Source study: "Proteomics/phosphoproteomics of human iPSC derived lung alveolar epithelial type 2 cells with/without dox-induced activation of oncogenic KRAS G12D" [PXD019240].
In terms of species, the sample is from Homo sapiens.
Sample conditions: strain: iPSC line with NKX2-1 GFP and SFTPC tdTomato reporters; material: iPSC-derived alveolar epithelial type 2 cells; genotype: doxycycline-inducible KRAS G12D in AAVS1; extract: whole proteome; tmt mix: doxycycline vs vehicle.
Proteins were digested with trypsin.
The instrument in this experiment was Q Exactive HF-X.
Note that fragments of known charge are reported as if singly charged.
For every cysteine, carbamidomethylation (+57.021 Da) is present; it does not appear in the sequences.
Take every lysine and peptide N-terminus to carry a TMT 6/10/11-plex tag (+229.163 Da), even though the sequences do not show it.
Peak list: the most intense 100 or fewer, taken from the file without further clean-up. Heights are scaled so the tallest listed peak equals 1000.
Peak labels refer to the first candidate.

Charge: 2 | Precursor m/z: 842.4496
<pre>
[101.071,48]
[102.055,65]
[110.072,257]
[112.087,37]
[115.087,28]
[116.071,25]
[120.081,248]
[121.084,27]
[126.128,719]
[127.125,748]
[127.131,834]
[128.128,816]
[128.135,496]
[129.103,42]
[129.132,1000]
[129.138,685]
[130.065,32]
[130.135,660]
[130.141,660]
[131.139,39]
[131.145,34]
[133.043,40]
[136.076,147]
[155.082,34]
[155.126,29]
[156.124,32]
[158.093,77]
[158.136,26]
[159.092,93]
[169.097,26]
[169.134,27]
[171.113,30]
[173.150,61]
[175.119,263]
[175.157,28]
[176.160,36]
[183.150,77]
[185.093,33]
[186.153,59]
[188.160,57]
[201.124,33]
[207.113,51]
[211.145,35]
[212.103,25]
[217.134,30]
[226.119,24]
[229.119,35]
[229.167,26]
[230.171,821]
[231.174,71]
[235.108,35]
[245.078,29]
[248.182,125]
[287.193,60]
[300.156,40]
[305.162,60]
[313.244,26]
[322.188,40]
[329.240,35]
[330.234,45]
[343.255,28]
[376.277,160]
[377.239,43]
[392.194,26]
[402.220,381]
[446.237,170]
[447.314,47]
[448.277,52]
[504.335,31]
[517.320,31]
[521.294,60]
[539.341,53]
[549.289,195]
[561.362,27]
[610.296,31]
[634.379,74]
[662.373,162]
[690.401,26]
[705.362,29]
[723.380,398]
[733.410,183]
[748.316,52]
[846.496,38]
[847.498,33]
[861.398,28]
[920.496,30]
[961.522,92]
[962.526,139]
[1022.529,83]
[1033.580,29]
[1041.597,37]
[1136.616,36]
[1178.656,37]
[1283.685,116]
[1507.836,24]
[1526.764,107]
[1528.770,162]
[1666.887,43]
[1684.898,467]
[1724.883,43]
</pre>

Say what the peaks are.
reporter ion	129.132
reporter ion	127.131
cleaved tag	230.171
reporter ion	128.128
reporter ion	127.125
reporter ion	126.128
reporter ion	129.138
reporter ion	130.135
reporter ion	130.141
reporter ion	128.135
y7	723.380
b2	402.220
y1	175.119
imm. F	120.081
b3	549.289
b5	733.410
b4	662.373
b7	961.522
y10	1022.529
y1-NH3	158.093
a4	634.379
cleaved tag M+1	231.174
b1	287.193
y2-NH3	305.162
a3	521.294
int. ALD	300.156
y2	322.188
reporter ion	131.139
b6	846.496
imm. R-NH3	112.087
reporter ion	131.145
b6 M+1	847.498
y6	610.296
imm. F M+1	121.084
y3-NH3	392.194

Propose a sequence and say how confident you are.
GDFIALDLGGSSFR
Reliability: firm, 99%